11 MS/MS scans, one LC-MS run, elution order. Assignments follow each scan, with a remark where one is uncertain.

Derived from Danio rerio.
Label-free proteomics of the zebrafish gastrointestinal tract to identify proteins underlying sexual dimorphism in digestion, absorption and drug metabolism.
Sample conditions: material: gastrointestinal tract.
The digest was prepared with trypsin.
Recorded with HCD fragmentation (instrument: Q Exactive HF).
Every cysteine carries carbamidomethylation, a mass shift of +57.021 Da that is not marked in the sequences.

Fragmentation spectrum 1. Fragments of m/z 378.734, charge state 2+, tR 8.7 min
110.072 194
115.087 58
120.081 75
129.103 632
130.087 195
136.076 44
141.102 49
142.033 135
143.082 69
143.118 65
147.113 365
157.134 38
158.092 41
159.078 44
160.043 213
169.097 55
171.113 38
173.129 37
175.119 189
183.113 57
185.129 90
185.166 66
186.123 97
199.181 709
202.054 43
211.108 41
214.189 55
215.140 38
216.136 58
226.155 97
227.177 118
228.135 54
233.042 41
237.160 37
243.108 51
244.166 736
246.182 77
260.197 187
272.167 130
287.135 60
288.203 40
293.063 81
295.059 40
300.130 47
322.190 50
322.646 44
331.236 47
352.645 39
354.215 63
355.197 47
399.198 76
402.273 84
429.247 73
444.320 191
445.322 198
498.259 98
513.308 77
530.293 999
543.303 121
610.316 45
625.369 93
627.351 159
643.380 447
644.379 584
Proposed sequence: IITGQPK, probability 75%
Assignments:
y1: 147.113
y2: 244.166
y4: 429.247
y5: 530.293
y6: 643.380
y6++: 322.190
b2: 227.177
b5: 513.308
y1-H2O: 129.103
y1-NH3: 130.087
y2-H2O: 226.155
y3-H2O: 354.215
y3-NH3: 355.197
y6-H2O: 625.369
a2: 199.181
internal-TG: 159.078
internal-IT: 215.140
internal-TGQ: 287.135

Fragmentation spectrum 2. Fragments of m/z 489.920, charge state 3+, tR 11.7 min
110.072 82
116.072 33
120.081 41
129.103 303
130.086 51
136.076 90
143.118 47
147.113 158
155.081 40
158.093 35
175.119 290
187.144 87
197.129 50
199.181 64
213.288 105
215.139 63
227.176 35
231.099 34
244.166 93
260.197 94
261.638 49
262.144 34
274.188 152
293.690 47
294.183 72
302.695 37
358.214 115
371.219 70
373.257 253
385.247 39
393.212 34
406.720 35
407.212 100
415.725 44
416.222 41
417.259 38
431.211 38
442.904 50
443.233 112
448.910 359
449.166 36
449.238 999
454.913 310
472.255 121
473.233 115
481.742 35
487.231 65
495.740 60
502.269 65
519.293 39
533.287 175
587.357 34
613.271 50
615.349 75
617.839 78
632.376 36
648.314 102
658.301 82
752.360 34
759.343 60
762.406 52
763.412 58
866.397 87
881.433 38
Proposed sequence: no reliable match

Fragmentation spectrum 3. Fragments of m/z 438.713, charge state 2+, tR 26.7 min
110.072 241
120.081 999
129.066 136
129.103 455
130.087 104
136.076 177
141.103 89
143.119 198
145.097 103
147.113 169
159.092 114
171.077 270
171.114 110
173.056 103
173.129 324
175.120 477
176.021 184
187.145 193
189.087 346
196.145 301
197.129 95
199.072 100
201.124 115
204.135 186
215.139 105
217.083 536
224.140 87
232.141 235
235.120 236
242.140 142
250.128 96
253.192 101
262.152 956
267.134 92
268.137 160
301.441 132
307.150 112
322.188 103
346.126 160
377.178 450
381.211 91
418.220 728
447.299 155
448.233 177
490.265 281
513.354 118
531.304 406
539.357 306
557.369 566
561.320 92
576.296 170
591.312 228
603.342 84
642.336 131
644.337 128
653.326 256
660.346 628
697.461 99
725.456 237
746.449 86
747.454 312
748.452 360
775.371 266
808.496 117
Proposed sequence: TDEIWGR, probability 95%
Calculated mass: 875.4137 Da
Cleavages seen: 6 of 6
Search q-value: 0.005
Protein: Putative helicase mov-10-B.1 (mov10b.1, Q1LXK4)
Protein positions: 948-954
Organism: Danio rerio
Assignments:
y1: 175.120
y2: 232.141
y3: 418.220
y4: 531.304
y5: 660.346
y6: 775.371
b2: 217.083
b3: 346.126
y5-H2O: 642.336
b2-H2O: 199.072
a2: 189.087
imm W: 159.092

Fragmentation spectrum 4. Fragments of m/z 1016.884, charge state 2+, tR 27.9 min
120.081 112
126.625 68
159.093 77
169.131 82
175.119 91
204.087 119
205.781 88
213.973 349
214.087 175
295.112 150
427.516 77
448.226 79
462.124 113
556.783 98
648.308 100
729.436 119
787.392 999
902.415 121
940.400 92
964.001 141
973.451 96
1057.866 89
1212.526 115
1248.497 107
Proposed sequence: FM[+15.9949]CNTDCDADPQNCIR, probability 90%
Calculated mass: 2031.7543 Da
Cleavages seen: 7 of 15
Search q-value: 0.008
Protein: Alpha-galactosidase (gla, F1Q5G5)
Protein positions: 39-54
Organism: Danio rerio
Assignments:
y1: 175.119
y3: 448.226
y6: 787.392
y7: 902.415
y8: 973.451
y10: 1248.497
b2: 295.112
imm F: 120.081

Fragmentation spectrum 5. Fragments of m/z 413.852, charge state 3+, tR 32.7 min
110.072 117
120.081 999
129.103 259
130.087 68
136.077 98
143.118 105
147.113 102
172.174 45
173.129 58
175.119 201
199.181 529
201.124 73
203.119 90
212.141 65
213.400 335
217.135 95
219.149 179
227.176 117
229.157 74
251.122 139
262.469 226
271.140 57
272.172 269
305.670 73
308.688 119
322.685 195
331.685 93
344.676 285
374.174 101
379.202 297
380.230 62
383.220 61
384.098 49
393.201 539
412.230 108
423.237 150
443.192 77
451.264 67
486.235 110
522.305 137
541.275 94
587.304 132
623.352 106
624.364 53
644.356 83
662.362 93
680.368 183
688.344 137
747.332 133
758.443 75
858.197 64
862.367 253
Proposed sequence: unknown

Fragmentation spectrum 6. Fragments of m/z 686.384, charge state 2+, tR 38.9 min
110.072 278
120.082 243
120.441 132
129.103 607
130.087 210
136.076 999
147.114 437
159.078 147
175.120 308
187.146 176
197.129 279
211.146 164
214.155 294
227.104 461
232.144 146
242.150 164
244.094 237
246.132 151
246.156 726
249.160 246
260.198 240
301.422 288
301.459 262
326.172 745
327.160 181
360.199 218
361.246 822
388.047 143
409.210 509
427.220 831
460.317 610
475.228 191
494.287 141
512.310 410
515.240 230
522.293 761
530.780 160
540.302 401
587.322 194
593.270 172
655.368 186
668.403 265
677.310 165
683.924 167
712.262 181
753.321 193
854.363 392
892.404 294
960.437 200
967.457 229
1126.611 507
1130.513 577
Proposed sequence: EPVTKINAVSSAR, probability 35%
Assignments:
y1: 175.120
y2: 246.156
b2: 227.104
b3: 326.172
b4: 427.220
b6: 668.403
b11: 1126.611
b4-H2O: 409.210

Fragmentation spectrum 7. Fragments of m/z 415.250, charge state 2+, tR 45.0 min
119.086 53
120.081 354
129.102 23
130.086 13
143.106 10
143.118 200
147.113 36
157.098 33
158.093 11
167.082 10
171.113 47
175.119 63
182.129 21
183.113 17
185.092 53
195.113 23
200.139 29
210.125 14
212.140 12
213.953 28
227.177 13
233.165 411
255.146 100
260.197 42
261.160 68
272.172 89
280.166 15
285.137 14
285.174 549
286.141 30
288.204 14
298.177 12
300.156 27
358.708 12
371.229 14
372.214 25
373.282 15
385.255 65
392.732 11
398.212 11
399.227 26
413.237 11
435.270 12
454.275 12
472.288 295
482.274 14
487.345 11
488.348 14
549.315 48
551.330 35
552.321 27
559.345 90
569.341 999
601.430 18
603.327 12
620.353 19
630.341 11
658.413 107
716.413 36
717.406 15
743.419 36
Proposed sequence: IFPSIPR, probability 95%
Calculated mass: 828.4858 Da
Cleavages seen: 6 of 6
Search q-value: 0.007
Protein: Endonuclease domain-containing 1 protein (LOC137496108, A0AB32TUK4)
Protein positions: 292-298
Organism: Danio rerio
Assignments:
y1: 175.119
y2: 272.172
y3: 385.255
y4: 472.288
y5: 569.341
y5++: 285.174
y6: 716.413
y6++: 358.708
b2: 261.160
y1-NH3: 158.093
y2-NH3: 255.146
y4-H2O: 454.275
y5-H2O: 551.330
a2: 233.165
internal-PS-CO: 157.098
internal-PS-H2O: 167.082
internal-PS: 185.092
internal-PSI-H2O: 280.166
internal-PSI: 298.177
imm F: 120.081

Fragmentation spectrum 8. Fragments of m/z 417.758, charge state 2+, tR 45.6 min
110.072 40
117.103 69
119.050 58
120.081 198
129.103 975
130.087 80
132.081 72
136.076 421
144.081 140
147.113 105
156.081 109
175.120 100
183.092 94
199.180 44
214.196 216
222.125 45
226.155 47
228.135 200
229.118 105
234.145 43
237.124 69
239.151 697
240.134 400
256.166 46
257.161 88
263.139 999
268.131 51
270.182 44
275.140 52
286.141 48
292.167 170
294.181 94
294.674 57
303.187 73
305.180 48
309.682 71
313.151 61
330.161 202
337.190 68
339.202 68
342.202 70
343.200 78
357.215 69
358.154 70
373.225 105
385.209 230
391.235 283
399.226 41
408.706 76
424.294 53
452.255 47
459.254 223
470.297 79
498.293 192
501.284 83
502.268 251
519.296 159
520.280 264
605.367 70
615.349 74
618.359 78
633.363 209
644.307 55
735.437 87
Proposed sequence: VGLLFASK, probability 85%
Calculated mass: 833.5011 Da
Cleavages seen: 6 of 7
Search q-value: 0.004
Assignments:
y1: 147.113
y2: 234.145
y3: 305.180
y4: 452.255
y7: 735.437
b3: 270.182
y1-NH3: 130.087
a2: 129.103
imm F: 120.081

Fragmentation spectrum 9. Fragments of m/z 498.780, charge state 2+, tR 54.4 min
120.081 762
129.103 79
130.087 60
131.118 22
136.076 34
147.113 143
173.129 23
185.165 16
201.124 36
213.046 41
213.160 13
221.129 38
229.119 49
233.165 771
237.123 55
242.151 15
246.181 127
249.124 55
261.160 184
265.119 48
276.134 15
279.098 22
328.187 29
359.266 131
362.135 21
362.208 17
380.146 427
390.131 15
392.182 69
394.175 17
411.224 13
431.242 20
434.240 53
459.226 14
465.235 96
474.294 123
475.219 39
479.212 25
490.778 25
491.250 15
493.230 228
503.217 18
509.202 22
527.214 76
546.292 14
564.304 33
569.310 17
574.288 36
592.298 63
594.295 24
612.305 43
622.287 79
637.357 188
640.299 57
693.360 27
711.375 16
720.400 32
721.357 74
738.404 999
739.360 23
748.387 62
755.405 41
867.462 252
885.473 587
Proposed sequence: no confident match

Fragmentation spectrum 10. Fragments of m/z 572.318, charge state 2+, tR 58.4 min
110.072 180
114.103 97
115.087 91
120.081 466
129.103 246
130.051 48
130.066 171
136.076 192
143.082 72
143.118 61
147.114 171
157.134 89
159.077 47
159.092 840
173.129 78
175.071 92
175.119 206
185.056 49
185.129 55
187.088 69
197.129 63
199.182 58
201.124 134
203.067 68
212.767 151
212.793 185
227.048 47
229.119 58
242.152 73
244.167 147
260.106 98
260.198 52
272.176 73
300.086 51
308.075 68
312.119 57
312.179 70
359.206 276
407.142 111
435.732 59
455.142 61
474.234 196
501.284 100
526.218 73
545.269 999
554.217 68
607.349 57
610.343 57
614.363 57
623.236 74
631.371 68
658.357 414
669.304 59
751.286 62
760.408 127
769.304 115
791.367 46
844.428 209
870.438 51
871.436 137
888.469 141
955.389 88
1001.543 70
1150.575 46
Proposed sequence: AALQELEELK, probability 90%
Calculated mass: 1142.6183 Da
Cleavages seen: 6 of 9
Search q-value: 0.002
Protein: Cell division cycle protein 27 homolog isoform X1 (cdc27, A0AC58ICN3)
Protein positions: 730-739
Organism: Danio rerio
Assignments:
y1: 147.114
y2: 260.198
y5: 631.371
y6: 760.408
y7: 888.469
y8: 1001.543
y8++: 501.284
b2: 143.082
y1-H2O: 129.103
y7-NH3: 871.436
y7-H2O++: 435.732
a2: 115.087

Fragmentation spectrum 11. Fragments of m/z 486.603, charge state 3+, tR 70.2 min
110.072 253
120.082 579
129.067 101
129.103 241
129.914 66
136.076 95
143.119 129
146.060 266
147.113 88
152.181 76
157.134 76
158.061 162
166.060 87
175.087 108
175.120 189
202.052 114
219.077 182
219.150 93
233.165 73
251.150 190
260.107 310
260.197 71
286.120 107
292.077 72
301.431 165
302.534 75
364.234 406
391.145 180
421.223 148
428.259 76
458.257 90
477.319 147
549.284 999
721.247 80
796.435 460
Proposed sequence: LHLIFDGIGAM[+15.9949]VR, probability 90%
Calculated mass: 1456.7861 Da
Cleavages seen: 7 of 12
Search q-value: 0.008
Protein: Glutamine amidotransferase-like class 1 domain-containing protein 3, mitochondrial (gatd3, F1QCN0)
Protein positions: 242-254
Organism: Danio rerio
Assignments:
y1: 175.120
y3: 421.223
y5: 549.284
b2: 251.150
b3: 364.234
b4: 477.319
b7: 796.435
y4-CH4SO: 428.259
internal-GA: 129.067
imm H: 110.072
imm F: 120.082